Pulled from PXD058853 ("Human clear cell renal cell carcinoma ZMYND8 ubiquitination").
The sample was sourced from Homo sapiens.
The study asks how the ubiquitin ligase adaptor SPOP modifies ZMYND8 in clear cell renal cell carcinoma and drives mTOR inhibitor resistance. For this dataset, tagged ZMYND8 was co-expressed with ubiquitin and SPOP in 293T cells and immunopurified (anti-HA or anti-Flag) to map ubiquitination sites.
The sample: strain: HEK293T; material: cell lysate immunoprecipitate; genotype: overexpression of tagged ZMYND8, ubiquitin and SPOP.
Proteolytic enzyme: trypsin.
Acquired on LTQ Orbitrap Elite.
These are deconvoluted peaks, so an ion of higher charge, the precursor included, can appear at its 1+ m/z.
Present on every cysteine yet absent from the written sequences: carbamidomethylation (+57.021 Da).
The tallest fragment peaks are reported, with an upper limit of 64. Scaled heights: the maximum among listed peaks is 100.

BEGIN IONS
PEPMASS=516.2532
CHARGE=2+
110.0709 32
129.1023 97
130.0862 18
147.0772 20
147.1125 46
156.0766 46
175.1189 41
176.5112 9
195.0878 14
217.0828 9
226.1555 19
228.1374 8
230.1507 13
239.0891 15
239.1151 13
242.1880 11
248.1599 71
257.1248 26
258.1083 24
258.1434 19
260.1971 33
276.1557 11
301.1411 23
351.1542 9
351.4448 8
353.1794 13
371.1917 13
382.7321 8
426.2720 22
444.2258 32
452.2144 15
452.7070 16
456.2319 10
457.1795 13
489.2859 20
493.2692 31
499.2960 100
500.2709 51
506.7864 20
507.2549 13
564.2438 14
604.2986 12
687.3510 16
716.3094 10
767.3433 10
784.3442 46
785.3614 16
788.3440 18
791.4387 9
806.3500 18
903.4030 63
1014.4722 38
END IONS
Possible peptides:
  KPSDGSPDTK: 0.99
Precursor mass error: -1.2 ppm
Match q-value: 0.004
Protein: Proline-rich protein PRCC (PRCC, Q92733)
Residues: 207-216
Taxon: Homo sapiens
Precursor neutral mass: 1030.492 Da
Residues the ladder does not order: S3-D4, G5-D8
What each peak is: 147.1125 y1; 248.1599 y2; 604.2986 y6; 806.3500 y8; 903.4030 y9; 226.1555 b2; 784.3442 b8; 129.1023 y1-H2O; 130.0862 y1-NH3; 230.1507 y2-H2O; 351.1542 y7-H2O++; 788.3440 y8-H2O